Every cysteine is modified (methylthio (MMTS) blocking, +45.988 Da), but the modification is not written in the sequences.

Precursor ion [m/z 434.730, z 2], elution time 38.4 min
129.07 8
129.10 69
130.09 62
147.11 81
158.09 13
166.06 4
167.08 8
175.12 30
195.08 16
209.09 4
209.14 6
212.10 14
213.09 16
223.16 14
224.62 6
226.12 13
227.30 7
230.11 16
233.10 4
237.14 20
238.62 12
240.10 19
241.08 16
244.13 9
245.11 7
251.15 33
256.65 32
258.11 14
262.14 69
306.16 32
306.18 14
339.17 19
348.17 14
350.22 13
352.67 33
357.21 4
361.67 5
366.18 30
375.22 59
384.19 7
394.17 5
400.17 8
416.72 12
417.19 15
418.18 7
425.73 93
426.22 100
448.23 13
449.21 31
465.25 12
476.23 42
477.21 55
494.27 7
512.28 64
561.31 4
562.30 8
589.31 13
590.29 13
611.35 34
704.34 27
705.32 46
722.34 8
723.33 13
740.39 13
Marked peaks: [(129.10, "y1-H2O"), (130.09, "y1-NH3"), (147.11, "y1"), (209.14, "internal VH-CO"), (223.16, "internal HL-CO"), (230.11, "a2"), (237.14, "internal VH"), (238.62, "b4-H2O++"), (240.10, "b2-H2O"), (241.08, "b2-NH3"), (244.13, "y2-H2O"), (245.11, "y2-NH3"), (251.15, "internal HL"), (256.65, "y4++"), (258.11, "b2"), (262.14, "y2"), (306.18, "y5++"), (339.17, "b3-H2O"), (348.17, "internal EVH-H2O"), (350.22, "internal VHL"), (352.67, "b6-H2O++"), (357.21, "y3-H2O"), (361.67, "b6++"), (366.18, "internal EVH"), (375.22, "y3"), (425.73, "prec-H2O++"), (426.22, "prec-NH3++"), (465.25, "internal VHLD"), (476.23, "b4-H2O"), (477.21, "b4-NH3"), (494.27, "y4-H2O"), (512.28, "y4"), (589.31, "b5-H2O"), (590.29, "b5-NH3"), (611.35, "y5"), (704.34, "b6-H2O"), (705.32, "b6-NH3"), (722.34, "b6"), (740.39, "y6")]
Potential peptides:
1. QEVHLDK (confidence 0.99)
Molecular formula: C37H61N11O13
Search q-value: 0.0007
Termini: one end was not made by the enzyme

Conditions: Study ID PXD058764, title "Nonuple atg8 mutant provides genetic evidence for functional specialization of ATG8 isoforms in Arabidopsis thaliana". organism=Arabidopsis thaliana. Sample conditions: strain: Col-0; material: seedlings, 7-day-old; extract: streptavidin pull-down of biotinylated proteins, on-bead trypsin digest. The proteins underwent trypsin digestion. Acquired on Orbitrap Exploris 480 with HCD.